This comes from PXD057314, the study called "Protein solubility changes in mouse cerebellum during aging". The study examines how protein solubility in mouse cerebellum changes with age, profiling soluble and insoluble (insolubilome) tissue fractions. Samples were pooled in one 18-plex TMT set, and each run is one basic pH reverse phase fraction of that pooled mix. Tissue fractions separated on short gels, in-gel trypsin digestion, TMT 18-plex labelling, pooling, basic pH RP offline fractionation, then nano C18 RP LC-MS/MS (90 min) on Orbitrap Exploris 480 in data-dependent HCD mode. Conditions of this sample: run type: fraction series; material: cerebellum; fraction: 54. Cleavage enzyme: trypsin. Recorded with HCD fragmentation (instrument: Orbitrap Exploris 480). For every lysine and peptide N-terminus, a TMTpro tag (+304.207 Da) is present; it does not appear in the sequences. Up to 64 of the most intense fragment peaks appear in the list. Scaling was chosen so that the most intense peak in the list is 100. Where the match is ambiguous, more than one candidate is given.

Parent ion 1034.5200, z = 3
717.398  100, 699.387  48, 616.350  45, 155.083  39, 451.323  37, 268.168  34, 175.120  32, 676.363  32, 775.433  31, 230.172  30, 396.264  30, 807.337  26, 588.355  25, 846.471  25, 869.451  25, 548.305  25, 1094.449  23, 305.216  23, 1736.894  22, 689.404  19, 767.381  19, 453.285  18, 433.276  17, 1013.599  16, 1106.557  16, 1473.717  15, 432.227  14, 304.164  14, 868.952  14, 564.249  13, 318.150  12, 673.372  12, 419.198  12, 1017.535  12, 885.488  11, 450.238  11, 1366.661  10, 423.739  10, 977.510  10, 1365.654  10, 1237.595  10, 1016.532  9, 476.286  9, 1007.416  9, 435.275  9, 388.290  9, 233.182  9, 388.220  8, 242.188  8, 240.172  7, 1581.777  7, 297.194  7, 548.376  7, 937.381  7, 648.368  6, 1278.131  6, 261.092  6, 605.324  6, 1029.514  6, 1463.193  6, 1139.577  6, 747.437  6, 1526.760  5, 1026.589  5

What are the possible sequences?
QDGAVAMEMQPLKSAEGGEMEER (confidence 0.99)

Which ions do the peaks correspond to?
y1+ = 175.120; y2+ = 304.164; y4+ = 564.249; y7+ = 807.337; y9+ = 1007.416; y10+ = 1094.449; y11+ = 1526.760; y13+ = 1736.894; y13++ = 868.952; b1+ = 433.276; b2+ = 548.305; b3+ = 605.324; b4+ = 676.363; b5+ = 775.433; b6+ = 846.471; b7+ = 977.510; b8+ = 1106.557; b9+ = 1237.595; b10+ = 1365.654; a4+ = 648.368; a5+ = 747.437; tag ion = 305.216; y13++ isotope = 869.451; b10+ isotope = 1366.661